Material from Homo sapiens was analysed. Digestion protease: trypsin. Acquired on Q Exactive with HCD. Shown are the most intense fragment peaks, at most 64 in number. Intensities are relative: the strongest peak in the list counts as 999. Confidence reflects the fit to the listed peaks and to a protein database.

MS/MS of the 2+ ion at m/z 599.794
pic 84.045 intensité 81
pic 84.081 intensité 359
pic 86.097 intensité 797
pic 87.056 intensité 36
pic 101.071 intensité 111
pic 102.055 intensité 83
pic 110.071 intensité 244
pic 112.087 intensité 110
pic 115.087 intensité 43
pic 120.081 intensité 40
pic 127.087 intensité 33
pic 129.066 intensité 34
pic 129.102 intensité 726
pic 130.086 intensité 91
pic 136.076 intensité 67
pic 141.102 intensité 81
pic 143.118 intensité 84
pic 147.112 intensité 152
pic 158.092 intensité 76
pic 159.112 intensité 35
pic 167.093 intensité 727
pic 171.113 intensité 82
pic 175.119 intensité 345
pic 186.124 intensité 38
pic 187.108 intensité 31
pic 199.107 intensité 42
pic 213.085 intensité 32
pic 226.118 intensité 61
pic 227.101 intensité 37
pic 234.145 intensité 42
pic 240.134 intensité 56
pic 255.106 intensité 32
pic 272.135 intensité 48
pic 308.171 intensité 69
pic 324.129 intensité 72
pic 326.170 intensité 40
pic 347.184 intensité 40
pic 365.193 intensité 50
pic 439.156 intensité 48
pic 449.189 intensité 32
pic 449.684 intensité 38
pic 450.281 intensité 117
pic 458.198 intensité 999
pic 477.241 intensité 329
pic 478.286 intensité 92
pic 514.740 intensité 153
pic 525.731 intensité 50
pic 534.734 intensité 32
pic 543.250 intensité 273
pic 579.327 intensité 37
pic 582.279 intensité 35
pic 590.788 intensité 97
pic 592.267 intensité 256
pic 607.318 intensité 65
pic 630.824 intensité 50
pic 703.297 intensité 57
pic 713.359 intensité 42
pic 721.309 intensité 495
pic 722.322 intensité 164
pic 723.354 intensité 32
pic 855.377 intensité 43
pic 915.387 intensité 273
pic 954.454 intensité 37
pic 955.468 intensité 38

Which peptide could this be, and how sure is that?
LGIH(cam)EDSTNR (prob. 0.90)

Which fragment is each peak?
imm. E-H2O = 84.045; imm. L/I = 86.097; imm. N = 87.056; imm. E = 102.055; imm. H = 110.071; imm. R-NH3 = 112.087; a2 = 143.118; y1-NH3 = 158.092; b2 = 171.113; y1 = 175.119; y2-NH3 = 272.135; int IH(cam) = 308.171; int H(cam)E = 324.129; int GIH(cam) = 365.193; int H(cam)ED = 439.156; y7-H2O^2 = 449.189; y7-NH3^2 = 449.684; y7^2 = 458.198; y4 = 477.241; y8^2 = 514.740; y9-NH3^2 = 534.734; y9^2 = 543.250; a5 = 579.327; precursor-H2O^2 = 590.788; y5 = 592.267; b5 = 607.318; y6-H2O = 703.297; y6 = 721.309; y7 = 915.387

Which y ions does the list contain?
y1, y4, y5, y6, y7, y8 and y9.

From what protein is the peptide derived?
Heat shock protein HSP 90-beta (HSP90AB1, P08238), residues 439 to 448.

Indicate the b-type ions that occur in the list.
b2 and b5.

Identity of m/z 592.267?
Peak at m/z 592.267, assigned y5: the last 5 residues (DSTNR), charge 1+.